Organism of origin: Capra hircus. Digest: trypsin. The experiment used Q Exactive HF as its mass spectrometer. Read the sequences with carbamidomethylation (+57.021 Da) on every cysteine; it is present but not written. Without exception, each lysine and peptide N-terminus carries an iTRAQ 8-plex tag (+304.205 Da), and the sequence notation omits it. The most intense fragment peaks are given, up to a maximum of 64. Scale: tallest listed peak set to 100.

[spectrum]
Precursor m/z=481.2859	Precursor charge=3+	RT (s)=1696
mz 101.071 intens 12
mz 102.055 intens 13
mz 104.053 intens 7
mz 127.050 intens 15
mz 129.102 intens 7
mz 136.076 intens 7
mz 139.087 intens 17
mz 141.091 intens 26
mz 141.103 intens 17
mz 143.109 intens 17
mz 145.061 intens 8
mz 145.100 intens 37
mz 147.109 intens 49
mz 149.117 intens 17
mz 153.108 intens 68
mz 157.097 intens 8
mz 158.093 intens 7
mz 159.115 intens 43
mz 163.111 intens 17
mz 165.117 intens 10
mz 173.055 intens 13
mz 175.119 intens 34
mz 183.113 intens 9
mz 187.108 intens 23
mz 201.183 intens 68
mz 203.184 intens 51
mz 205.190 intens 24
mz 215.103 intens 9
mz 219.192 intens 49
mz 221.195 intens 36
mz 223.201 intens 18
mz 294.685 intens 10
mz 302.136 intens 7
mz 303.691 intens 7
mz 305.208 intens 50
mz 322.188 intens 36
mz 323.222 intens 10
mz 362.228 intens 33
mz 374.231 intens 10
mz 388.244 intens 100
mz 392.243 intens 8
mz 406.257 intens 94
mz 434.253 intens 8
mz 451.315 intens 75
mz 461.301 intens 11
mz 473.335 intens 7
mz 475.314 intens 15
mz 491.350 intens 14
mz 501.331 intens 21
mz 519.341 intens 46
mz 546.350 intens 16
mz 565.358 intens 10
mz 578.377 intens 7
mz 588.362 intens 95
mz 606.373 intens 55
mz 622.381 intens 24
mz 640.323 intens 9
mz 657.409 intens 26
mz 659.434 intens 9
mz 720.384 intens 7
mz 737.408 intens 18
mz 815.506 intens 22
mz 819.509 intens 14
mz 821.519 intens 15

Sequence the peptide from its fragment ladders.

In neutral form, the 3+ precursor at m/z 481.2859 has a mass of 1440.836 Da.

y fragments, read from the C-terminus, starting with one water and one proton (19.018):
y1 451.315: +432.297 = K(+304.21)
y2 565.358: +114.043 = N
y3 622.381: +57.023 = G
y4 737.408: +115.027 = D
Last y ion to MH+: 704.44 = a stretch that the mass alone does not identify

The b ions, taken from the N-terminus, build up from a proton (1.007):
b1 406.257: +405.250 = T with the terminal +304.21
b2 519.341: +113.084 = L/I
b3 606.373: +87.032 = S

From b 606.373, y 737.408 and the neutral mass: 99.07 = V

The matched peptide is TISVDGNK, calculated mass 1440.840 Da. The steps do not tell L from I, so the letters chosen there are not shown by the ladders.

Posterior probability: 99%
Matched peaks: 451.32 y1+ | 565.36 y2+ | 622.38 y3+ | 737.41 y4+ | 406.26 b1+ | 519.34 b2+ | 606.37 b3+ | 720.38 y4-NH3+ | 501.33 b2-H2O+ | 588.36 b3-H2O+ | 491.35 a2+ | 578.38 a3+ | 302.14 SVD internal | 305.21 tag ion